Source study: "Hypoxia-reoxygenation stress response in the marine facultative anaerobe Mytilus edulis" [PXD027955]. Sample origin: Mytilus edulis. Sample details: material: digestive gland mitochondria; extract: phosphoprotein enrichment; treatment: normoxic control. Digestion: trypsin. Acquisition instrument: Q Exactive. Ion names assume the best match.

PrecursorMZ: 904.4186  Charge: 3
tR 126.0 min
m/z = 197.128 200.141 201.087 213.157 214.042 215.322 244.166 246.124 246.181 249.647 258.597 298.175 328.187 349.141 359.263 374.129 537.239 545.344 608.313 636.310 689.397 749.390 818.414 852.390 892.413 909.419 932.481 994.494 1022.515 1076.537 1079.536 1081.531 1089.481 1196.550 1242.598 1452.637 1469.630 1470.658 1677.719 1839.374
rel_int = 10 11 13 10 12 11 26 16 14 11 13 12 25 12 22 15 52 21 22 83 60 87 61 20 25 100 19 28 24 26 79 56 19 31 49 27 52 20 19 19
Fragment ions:
| m/z | ion |
|---|---|
| 909.42 | b8+ |
| 749.39 | b7+ |
| 636.31 | b6+ |
| 1079.54 | b10+ |
| 1081.53 | y9+ |
| 537.24 | b5+ |
| 1469.63 | y13+ |
| 1242.60 | b11+ |
| 1196.55 | y10+ |
| 994.49 | y8+ |
| 1452.64 | y13-NH3+ |
| 892.41 | b8-NH3+ |
| 1022.52 | b9+ |
| 359.26 | y3+ |
| 608.31 | a6+ |
| 545.34 | y4+ |
| 374.13 | int(DSGN) |
| 246.18 | y2+ |
| 200.14 | a2+ |
| 213.16 | int(VL) |
Proposed sequence: NLDHGVLC[Carbamidomethyl]IGYGTDDSGNDYWLVK
Reliability: firm
Not ruled out: none in contention
Mods: carbamidomethylation on C8
Molecular formula: C119H175N31O40S
Calculated mass: 2710.2333 Da
Error: +0.2 ppm
Matched intensity: 66%
Bonds covered: 13 of 23
Measured neutral mass: 2710.234 Da
Stretches of unproven order: N1-G5, G12-D14, G17-Y20, V23-K24